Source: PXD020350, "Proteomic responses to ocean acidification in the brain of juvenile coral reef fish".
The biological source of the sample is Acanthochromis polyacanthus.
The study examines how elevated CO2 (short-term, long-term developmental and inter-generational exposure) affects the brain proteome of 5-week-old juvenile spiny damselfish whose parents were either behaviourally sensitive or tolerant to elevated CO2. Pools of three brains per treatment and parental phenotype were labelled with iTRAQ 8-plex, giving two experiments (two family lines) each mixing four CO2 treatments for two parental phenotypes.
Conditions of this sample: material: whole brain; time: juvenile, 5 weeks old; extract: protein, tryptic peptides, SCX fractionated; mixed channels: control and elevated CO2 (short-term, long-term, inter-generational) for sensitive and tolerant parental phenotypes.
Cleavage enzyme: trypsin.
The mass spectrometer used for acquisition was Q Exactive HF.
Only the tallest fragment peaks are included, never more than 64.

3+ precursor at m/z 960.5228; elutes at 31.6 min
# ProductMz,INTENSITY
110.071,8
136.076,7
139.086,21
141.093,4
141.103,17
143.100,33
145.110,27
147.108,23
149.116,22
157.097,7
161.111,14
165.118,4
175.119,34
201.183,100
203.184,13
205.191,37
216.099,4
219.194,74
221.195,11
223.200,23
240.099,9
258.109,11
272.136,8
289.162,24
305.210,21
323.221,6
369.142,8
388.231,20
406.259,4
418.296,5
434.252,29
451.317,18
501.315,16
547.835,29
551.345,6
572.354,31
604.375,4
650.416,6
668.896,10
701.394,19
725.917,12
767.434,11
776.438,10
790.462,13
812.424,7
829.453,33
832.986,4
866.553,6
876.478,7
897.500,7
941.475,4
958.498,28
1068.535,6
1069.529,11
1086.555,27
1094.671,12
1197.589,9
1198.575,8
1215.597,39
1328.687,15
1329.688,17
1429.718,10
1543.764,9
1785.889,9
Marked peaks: y1 (175.119), y2 (289.162), y3 (388.231), y4 (501.315), y5 (572.354), y6 (701.394), y7 (829.453), y8 (958.498), y9 (1086.555), y10 (1215.597), y11 (1328.687), y12 (1429.718), y13 (1543.764), y15 (1785.889), b1 (434.252), b2 (866.553), b4 (1094.671), b4 2+ (547.835), b5 2+ (604.375), b6 2+ (668.896), b7 2+ (725.917), b8 2+ (776.438), b9 2+ (832.986), b10 2+ (897.500), y2-NH3 (272.136), y7-NH3 (812.424), y8-NH3 (941.475), y9-H2O (1068.535), y9-NH3 (1069.529), y10-H2O (1197.589), y10-NH3 (1198.575), b8-H2O 2+ (767.434), a1 (406.259), internal-NT (216.099), internal-EQ-H2O (240.099), internal-EQ (258.109), cleaved tag (305.210), y11 M+1 (1329.688)
ID: (itraq8)-EK(itraq8)IDLENTLEQEQEALVNR
Confidence: near certain
Monoisotopic mass: 2878.5497 Da | Precursor mass error: -1.1 ppm | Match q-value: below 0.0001 | From protein: Coiled-coil domain containing 6a (A0A3Q1G1L2) | Residues: 274-292 | Species: Acanthochromis polyacanthus | Stretches of unproven order: I3-D4